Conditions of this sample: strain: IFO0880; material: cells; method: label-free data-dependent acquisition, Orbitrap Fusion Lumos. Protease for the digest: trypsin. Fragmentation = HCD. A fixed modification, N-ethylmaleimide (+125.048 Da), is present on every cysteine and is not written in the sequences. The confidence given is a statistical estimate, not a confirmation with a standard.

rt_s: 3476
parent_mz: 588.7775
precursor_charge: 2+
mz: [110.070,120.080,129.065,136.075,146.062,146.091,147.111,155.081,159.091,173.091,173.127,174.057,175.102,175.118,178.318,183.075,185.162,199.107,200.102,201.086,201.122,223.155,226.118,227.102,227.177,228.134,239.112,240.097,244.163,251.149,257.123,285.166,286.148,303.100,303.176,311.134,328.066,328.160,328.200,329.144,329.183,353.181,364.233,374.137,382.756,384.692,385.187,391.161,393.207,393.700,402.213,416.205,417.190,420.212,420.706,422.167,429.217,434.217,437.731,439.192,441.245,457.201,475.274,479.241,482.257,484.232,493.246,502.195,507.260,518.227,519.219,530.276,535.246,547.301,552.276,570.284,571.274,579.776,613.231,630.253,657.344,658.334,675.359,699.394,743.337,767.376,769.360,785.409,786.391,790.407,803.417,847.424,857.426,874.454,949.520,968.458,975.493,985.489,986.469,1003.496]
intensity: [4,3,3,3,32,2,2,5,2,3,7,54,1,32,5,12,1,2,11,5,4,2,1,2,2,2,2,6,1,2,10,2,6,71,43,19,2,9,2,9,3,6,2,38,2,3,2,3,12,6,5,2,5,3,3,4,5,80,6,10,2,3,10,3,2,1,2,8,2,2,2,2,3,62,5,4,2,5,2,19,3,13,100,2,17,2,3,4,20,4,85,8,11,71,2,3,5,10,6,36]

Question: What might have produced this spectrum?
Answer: {"[+42.0106]-MEAQQLMQR": 0.99}

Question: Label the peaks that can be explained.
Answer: 675.36: y5, 803.42: y6, 434.22: y3, 874.45: y7, 303.10: b2, 547.30: y4, 174.06: b1, 303.18: y2, 374.14: b3, 1003.50: y8, 175.12: y1, 146.06: a1, 786.39: y6-NH3, 311.13: EAQ-H2O internal, 630.25: b5, 743.34: b6, 658.33: y5-NH3, 183.08: EA-H2O internal, 200.10: AQ internal, 857.43: y7-NH3, 985.49: y8-H2O, 257.12: QQ internal, 329.14: EAQ internal, 328.16: AQQ internal, 502.20: b4, 286.15: y2-NH3, 986.47: y8-NH3, 393.70: y6-NH3 2+, 437.73: y7 2+, 417.19: y3-NH3, 402.21: y6 2+, 201.09: EA internal, 429.22: y7-NH3 2+, 579.78: prec-H2O 2+, 173.09: EA-CO internal, 457.20: EAQQ internal, 530.28: y4-NH3, 441.25: AQQL internal, 613.23: b5-NH3, 285.17: y2-H2O, 416.21: y3-H2O, 493.25: y8-H2O 2+

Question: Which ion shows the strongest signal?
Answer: Peak at m/z 675.359, assigned y5: the last 5 residues (QLMQR), charge 1+.

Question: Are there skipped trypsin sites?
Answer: No missed cleavages.

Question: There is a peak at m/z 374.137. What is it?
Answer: It is b3 at m/z 374.137: the first 3 residues (MEA), charge 1+.

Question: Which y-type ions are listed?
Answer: y1, y2, y3, y4, y5, y6, y7 and y8.